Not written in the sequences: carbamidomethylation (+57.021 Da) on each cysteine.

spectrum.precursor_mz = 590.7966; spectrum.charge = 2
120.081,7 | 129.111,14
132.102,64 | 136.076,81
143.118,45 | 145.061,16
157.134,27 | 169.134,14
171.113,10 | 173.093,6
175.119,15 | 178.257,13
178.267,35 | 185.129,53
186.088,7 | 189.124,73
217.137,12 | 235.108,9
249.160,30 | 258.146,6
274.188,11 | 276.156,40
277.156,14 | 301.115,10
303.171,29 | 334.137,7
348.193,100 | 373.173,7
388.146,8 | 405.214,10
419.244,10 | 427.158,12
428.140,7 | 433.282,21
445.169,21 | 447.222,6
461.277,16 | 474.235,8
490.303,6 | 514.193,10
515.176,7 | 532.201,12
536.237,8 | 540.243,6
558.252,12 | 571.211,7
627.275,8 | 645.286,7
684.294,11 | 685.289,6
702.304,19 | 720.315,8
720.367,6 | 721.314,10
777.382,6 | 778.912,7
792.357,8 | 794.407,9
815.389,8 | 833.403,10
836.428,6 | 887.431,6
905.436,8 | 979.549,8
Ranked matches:
* IAYIGSDGQSGI 0.99
Calculated mass: 1179.5772 Da | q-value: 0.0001 | Taxon: Rhizobium etli | Measured neutral mass: 1179.579 Da | Order not shown by the fragments: I1-A2, G5-G8
Ions assigned: b3 = 348.193; imm. Y = 136.076; y2 = 189.124; y1 = 132.102; b2 = 185.129; y3 = 276.156; int(YI-CO) = 249.160; a2 = 157.134; a4 = 433.282; y8-H2O = 702.304; int(GS) = 145.061; b4 = 461.277; int(YI) = 277.156; y6-H2O = 558.252; int(DGQ) = 301.115; y9 = 833.403; y2-H2O = 171.113; int(AYIG) = 405.214; int(AY) = 235.108; y9-H2O = 815.389; y8 = 720.315; b9 = 905.436; int(SDGQ) = 388.146; int(IGSD) = 373.173; int(GQ) = 186.088; y7-H2O = 645.286; y3-H2O = 258.146; b9-H2O = 887.431; b8 = 777.382

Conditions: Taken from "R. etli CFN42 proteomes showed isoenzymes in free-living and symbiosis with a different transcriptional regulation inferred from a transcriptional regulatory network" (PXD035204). The sample was sourced from Rhizobium etli CFN 42. Conditions of this sample: strain: CFN42; material: free-living cells; setting: free-living culture; time: 6 h growth; medium: minimal medium with ammonium chloride and succinate. Protease: trypsin. Acquired on LTQ with HCD.